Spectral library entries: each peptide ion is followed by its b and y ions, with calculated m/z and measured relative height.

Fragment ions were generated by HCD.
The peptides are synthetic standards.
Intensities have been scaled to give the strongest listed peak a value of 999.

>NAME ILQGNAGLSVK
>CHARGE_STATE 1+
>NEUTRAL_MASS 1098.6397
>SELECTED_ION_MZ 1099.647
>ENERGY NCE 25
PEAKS
227.175(54) [b2]
333.213(153) [y3]
355.234(82) [b3]
446.297(230) [y4]
503.319(999) [y5]
526.298(157) [b5]
574.356(692) [y6]
597.336(281) [b6]
654.357(365) [b7]
688.399(266) [y7]
745.420(917) [y8]
767.441(466) [b8]
854.473(281) [b9]
873.479(612) [y9]
953.541(330) [b10]
986.563(180) [y10]

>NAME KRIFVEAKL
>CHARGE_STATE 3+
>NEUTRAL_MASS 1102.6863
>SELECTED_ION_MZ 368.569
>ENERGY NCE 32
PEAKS
132.102(999) [y1]
260.197(830) [y2]
285.203(305) [b2]
331.234(414) [y3]
460.277(486) [y4]
545.356(338) [b4]
559.345(154) [y5]
644.424(295) [b5]
773.467(602) [b6]
844.504(297) [b7]

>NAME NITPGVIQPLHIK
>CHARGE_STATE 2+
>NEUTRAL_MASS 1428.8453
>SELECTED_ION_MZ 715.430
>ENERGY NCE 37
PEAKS
147.113(95) [y1]
228.134(907) [b2]
260.197(134) [y2]
329.182(402) [b3]
397.256(372) [y3]
510.340(53) [y4]
551.343(143) [y10^2]
601.866(20) [y11^2]
607.393(999) [y5]
735.451(75) [y6]
848.535(331) [y7]
947.604(59) [y8]
1004.625(221) [y9]
1101.678(564) [y10]
1202.726(96) [y11]

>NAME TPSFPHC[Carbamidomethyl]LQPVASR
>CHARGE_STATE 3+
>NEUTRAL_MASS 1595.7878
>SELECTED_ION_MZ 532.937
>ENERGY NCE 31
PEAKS
175.119(34) [y1]
199.108(120) [b2]
216.632(3) [y4^2]
262.151(21) [y2]
265.158(123) [y5^2]
286.140(17) [b3]
333.188(97) [y3]
334.164(9) [b6^2]
414.179(119) [b7^2]
432.257(66) [y4]
433.208(20) [b4]
465.745(11) [y8^2]
470.721(58) [b8^2]
529.309(999) [y5]
534.274(168) [y9^2]
534.750(96) [b9^2]
582.801(445) [y10^2]
656.335(76) [y11^2]
657.368(162) [y6]
667.320(26) [b6]
699.851(262) [y12^2]
748.377(123) [y13^2]
770.452(105) [y7]
827.350(16) [b7]
930.483(138) [y8]
940.435(44) [b8]
1067.542(37) [y9]
1068.493(29) [b9]
1164.594(37) [y10]

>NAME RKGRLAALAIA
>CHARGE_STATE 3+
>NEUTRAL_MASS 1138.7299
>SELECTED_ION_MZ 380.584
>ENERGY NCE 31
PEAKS
203.139(32) [y2]
249.667(8) [b4^2]
306.209(3) [b5^2]
341.727(7) [b6^2]
342.225(2) [b3]
377.246(86) [b7^2]
433.788(416) [b8^2]
469.306(999) [b9^2]
525.848(82) [b10^2]
682.447(2) [b6]
753.484(10) [b7]
866.568(11) [b8]
937.605(30) [b9]